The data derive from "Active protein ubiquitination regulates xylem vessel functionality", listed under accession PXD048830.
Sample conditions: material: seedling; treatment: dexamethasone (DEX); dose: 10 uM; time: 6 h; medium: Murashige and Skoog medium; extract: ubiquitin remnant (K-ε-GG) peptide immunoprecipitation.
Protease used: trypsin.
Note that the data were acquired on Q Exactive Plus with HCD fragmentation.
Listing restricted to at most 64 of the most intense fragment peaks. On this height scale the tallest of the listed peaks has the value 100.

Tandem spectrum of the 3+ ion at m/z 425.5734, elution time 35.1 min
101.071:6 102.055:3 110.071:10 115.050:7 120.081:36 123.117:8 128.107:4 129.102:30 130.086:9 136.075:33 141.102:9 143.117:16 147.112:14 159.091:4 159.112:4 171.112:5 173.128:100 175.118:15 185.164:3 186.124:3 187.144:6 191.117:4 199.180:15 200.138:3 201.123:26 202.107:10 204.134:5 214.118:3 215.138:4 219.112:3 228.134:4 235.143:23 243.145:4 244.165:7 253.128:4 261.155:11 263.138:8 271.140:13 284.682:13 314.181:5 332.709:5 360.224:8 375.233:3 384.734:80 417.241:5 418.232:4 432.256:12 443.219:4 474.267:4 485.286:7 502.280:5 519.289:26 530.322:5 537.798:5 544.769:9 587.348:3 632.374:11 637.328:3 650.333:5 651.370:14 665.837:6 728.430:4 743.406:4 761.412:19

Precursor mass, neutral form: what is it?
1273.698 Da, where the mass equals 3 times (m/z − 1.00728).

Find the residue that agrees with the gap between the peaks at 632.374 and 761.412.
The spacing comes out at 129.038. That corresponds to glutamate (E), residue mass 129.043.

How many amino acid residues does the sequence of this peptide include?
Length: 11 residues.

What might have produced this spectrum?
1. SIAK[GG]ELSGTVR (99%)

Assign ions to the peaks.
102.055 → Imm-E
173.128 → a_2
175.118 → y_1
201.123 → b_2
244.165 → a_3
375.233 → y_3
432.256 → y_4
502.280 → y_8²⁺
519.289 → y_5
537.798 → y_9²⁺
632.374 → y_6
743.406 → y_7-H2O
761.412 → y_7

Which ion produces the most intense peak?
You are looking at a_2 at m/z 173.128, which corresponds to the first 2 residues (SI), charge 1+, minus CO.

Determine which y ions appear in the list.
y1, y3, y4, y5, y6, y7, y8 and y9.

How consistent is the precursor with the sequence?
With a calculated m/z of 425.5736, the error comes to -0.5 ppm.

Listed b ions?
b2.